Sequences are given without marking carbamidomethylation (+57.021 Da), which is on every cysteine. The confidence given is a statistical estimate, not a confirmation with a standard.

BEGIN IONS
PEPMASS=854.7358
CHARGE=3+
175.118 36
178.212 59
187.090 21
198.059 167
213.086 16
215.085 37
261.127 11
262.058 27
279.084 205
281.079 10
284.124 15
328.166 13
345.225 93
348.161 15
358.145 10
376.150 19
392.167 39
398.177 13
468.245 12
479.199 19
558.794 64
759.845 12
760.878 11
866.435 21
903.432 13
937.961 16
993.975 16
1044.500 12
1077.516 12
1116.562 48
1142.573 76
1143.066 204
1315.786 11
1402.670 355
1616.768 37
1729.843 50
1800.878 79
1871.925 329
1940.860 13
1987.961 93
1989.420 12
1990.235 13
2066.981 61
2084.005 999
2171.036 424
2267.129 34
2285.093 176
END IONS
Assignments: 175.118 [y1 +R] | 345.225 [y3 +AV] | 1116.562 [y11] | 558.794 [y11^2] | 1402.670 [y14 +GND] | 1616.768 [y16 +VD] | 1729.843 [y17 +L] | 1800.878 [y18 +A] | 1871.925 [y19 +A] | 993.975 [y20^2 +D] | 2084.005 [y21 +P] | 2171.036 [y22 +S] | 1142.573 [y23^2 +L] | 279.084 [b2 +MM[Oxidation]] | 392.167 [b3 +L] | 479.199 [b4 +S] | 2066.981 [y21-NH3] | 1077.516 [y22-NH3^2] | 215.085 [b2-CH4SO] | 213.086 [int PD] | 261.127 [int M[Oxidation]L] | 284.124 [int PDA] | 348.161 [int M[Oxidation]LS] | 468.245 [int PDAAL] | 1143.066 [y23^2 M+1]
Top candidate: MM[Oxidation]LSPDAALVDGNDGRGELSGDAVR (confidence 80%); alternatively M[Oxidation]MLSPDAALVDGNDGRGELSGDAVR (confidence 20%)
Species: Trichoplusia ni
Precursor neutral mass: 2561.186 Da

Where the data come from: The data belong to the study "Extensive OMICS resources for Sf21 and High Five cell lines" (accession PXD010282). The study covers Spodoptera frugiperda and Trichoplusia ni. Recorded for this sample: strain: High Five; material: cells; extract: tryptic peptides, high pH reversed-phase prefractionated; method: MaxQuant Andromeda peak list, HCD FTMS. Proteins were cut into peptides with trypsin. Fragment peaks have been charge-reduced to 1+ wherever their charge could be determined.